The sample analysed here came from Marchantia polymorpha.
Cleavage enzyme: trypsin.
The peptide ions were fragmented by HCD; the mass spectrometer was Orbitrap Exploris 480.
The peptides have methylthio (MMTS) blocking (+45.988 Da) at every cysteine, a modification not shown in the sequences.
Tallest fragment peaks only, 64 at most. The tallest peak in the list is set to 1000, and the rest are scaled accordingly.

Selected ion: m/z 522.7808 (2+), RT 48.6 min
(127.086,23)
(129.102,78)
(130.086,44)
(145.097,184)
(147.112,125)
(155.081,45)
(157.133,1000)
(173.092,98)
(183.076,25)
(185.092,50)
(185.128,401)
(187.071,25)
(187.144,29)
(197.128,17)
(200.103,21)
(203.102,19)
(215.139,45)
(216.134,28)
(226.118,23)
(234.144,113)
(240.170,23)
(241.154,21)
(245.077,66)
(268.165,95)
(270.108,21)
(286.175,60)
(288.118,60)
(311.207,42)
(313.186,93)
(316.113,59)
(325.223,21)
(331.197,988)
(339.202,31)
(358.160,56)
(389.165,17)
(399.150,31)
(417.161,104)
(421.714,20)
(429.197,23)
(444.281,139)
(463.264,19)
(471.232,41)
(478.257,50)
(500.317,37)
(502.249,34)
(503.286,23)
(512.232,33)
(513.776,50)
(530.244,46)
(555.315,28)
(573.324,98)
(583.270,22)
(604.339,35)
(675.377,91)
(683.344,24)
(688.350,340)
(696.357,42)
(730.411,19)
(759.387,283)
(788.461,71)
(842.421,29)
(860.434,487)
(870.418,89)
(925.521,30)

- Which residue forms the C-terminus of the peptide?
  Lysine [K].

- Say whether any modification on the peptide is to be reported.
  No modification to report.

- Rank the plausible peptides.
  ALTADELPSK
Confidence in the match: secure, 99%
Other candidates: none

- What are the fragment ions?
  * 129.102 = y1-H2O
* 130.086 = y1-NH3
* 145.097 = int(TA-CO)
* 147.112 = y1
* 155.081 = int(TA-H2O)
* 157.133 = a2
* 173.092 = int(TA)
* 185.092 = int(PS)
* 185.128 = b2
* 187.071 = int(AD)
* 187.144 = int(LT-CO)
* 197.128 = int(LT-H2O)
* 215.139 = int(LT)
* 216.134 = y2-H2O
* 234.144 = y2
* 245.077 = int(DE)
* 268.165 = b3-H2O
* 270.108 = int(TAD-H2O)
* 286.175 = b3
* 288.118 = int(TAD)
* 313.186 = y3-H2O
* 316.113 = int(ADE)
* 331.197 = y3
* 339.202 = b4-H2O
* 358.160 = int(DEL)
* 417.161 = int(TADE)
* 421.714 = y8-H2O++
* 429.197 = int(ADEL)
* 444.281 = y4
* 478.257 = y9-H2O++
* 513.776 = p-H2O++
* 555.315 = y5-H2O
* 573.324 = y5
* 583.270 = b6-H2O
* 688.350 = y6
* 696.357 = b7-H2O
* 759.387 = y7
* 842.421 = y8-H2O
* 860.434 = y8
Looks chimeric with: LAQAEEHLATLQSR (3+), giving y5 604.339, y6 675.377, y7 788.461, y8 925.521